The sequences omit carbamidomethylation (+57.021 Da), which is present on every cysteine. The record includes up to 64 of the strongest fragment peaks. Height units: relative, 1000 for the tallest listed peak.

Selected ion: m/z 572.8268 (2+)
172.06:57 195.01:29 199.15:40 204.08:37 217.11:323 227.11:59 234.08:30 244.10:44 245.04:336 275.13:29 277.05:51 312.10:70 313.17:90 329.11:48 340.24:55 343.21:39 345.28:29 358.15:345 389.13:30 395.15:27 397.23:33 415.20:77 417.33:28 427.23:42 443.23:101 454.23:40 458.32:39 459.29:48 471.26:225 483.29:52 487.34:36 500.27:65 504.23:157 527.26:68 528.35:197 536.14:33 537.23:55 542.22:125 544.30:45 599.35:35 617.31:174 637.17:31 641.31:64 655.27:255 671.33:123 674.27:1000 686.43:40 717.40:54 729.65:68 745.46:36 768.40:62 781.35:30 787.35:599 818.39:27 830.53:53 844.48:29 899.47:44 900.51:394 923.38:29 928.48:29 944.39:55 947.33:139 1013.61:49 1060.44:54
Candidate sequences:
  MLILGLDNAGK: 0.99
Formula: C50H89N13O15S | Mass error: +6.0 ppm | Explained intensity: 64% | Bonds covered: 9 of 10 | Protein: ADP-ribosylation factor-like protein 3 (ARL-3A, Q9N6B0) | Protein's organism: Leishmania donovani | Neutral mass: 1143.639 Da | Stretches of unproven order: G10-K11
Explained peaks:
- y2, 204.08
- a2, 217.11
- b2-H2O, 227.11
- b2, 245.04
- y3, 275.13
- b3-H2O, 340.24
- b3, 358.15
- y4, 389.13
- a4, 443.23
- b4, 471.26
- a5, 500.27
- y5, 504.23
- b5, 528.35
- y6-H2O, 599.35
- y6, 617.31
- b6, 641.31
- y7, 674.27
- y8, 787.35
- y9, 900.51
- b9-H2O, 923.38
- y10, 1013.61

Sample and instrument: Organism of origin: Leishmania donovani. Sample details: strain: HU3; material: promastigote cells; time: mid-logarithmic growth phase; medium: RPMI with 10% fetal bovine serum and hemin. Proteins were subjected to digestion with trypsin. Note that the instrument was LTQ Orbitrap Velos. Expect fragment mass errors of up to 0.5 m/z.